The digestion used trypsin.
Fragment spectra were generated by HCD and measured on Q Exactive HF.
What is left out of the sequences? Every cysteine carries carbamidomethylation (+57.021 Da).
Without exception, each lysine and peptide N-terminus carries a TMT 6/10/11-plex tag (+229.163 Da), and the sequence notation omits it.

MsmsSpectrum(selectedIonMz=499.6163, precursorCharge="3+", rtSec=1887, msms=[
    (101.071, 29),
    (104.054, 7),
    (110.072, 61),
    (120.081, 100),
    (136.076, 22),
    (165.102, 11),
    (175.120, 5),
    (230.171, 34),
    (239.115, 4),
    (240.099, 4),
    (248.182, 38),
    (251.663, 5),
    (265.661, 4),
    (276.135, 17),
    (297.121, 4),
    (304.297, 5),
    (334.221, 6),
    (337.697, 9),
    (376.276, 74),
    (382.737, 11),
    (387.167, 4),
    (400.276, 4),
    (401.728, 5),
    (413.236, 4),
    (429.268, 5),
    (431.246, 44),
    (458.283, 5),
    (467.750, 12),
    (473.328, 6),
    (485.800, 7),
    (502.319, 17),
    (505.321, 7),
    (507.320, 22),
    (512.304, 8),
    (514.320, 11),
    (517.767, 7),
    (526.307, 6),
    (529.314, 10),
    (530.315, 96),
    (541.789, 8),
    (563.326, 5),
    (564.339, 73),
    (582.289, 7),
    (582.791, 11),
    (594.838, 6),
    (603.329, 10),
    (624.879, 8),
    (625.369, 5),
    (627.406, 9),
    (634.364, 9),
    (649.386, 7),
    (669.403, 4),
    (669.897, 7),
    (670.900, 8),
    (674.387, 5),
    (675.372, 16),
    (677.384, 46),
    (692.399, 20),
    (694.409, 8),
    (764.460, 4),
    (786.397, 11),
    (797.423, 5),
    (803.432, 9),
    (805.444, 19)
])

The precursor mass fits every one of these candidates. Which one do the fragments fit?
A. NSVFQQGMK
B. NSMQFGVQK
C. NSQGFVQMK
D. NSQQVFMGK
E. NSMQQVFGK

Select A (NSVFQQGMK).

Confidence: 99%
Peaks accounted for:
120.08 → immonium F
530.32 → b(3)
376.28 → y(1)
564.34 → y(3)
677.38 → b(4)
431.25 → b(2)
230.17 → whole tag
101.07 → immonium Q
507.32 → y(2)
692.40 → y(4)
805.44 → b(5)
276.14 → internal-FQ
502.32 → a(3)
675.37 → y(4)-17
803.43 → y(5)-17
512.30 → b(3)-18
104.05 → immonium M
649.39 → a(4)
674.39 → y(4)-18
413.24 → b(2)-18